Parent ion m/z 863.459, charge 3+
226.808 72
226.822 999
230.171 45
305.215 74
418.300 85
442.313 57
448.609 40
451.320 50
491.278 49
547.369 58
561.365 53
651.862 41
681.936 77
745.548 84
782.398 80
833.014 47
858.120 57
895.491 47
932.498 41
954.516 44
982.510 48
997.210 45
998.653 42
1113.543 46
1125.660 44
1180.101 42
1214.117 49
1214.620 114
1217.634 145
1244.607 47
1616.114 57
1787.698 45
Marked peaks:
782.40 → b_5
305.22 → intact tag
442.31 → y_2++
451.32 → y_1
491.28 → b_2
982.51 → b_7
895.49 → b_6
1244.61 → b_9
1113.54 → b_8
954.52 → a_7
998.65 → y_3
932.50 → y_11++
Peptide call: [+304.2071]-ADSFGLSMMTNMDK[+304.2071]K[+304.2071] - secure, 99%
PTMs: a TMTpro tag on the N-terminus, a TMTpro tag on K14 and a TMTpro tag on K15; Chemical formula: C93[13C]21H189N21[15N]6O33S3; Calculated monoisotopic mass: 2587.3630 Da; Share of listed intensity explained: 22%; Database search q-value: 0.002; Source protein: Zinc protease (Bd3869, Q6MGQ5); Protein's organism: Bdellovibrio bacteriovorus; Precursor neutral mass: 2587.355 Da; Order not fixed by the main ion series: A1-D2, S3-F4, T10-M12

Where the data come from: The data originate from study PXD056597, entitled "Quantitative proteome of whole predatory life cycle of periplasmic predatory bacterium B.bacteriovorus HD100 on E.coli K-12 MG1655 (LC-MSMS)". Species sampled: Bdellovibrio bacteriovorus HD100. Sample details: strain: HD100 and K-12 MG1655; material: cell pellet; genotype: wild type; medium: Ca/HEPES buffer. Proteins were proteolysed with trypsin. Measured on Orbitrap Fusion Lumos.